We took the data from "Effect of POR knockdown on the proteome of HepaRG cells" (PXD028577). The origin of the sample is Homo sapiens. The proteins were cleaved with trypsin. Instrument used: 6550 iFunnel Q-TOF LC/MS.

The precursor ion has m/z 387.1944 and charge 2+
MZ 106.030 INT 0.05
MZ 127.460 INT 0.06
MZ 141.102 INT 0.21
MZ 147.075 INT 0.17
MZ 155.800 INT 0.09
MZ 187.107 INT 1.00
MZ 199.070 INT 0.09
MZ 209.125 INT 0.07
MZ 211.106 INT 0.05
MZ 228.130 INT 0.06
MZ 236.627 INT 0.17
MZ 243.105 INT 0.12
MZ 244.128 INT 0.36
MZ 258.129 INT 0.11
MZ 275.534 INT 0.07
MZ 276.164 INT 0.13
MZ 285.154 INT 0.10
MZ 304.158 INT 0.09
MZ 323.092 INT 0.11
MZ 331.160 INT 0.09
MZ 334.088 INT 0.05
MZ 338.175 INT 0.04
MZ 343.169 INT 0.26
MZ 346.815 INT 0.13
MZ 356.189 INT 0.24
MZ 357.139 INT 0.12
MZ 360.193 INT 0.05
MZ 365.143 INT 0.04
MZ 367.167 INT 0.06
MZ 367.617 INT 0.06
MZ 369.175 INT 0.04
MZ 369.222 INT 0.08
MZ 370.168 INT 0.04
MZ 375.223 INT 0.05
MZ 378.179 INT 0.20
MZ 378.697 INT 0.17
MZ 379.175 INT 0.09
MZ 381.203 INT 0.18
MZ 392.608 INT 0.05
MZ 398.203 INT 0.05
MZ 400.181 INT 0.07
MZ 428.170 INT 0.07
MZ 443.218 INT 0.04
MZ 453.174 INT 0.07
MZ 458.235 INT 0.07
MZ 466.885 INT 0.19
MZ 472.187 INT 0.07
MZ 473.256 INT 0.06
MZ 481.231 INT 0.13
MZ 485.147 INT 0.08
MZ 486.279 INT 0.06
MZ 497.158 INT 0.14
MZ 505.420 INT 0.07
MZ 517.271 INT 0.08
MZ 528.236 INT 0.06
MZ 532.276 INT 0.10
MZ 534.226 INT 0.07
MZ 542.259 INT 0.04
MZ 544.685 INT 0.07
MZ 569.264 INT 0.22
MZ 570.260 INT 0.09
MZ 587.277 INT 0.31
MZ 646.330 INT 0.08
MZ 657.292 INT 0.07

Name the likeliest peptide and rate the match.
- VQQSSGPA [very high]

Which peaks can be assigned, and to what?
187.107  y2
244.128  y3
587.277  b6
356.189  b3
569.264  b6-H2O
331.160  y4
400.181  y5-H2O
528.236  y6-H2O
228.130  b2
211.106  b2-NH3
338.175  b3-H2O
443.218  b4

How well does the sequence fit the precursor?
Calc. m/z 387.1930, error +3.5 ppm.

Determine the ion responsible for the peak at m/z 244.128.
m/z 244.128 corresponds to y3, i.e. the last 3 residues (GPA), charge 1+.

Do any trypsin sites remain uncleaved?
None present.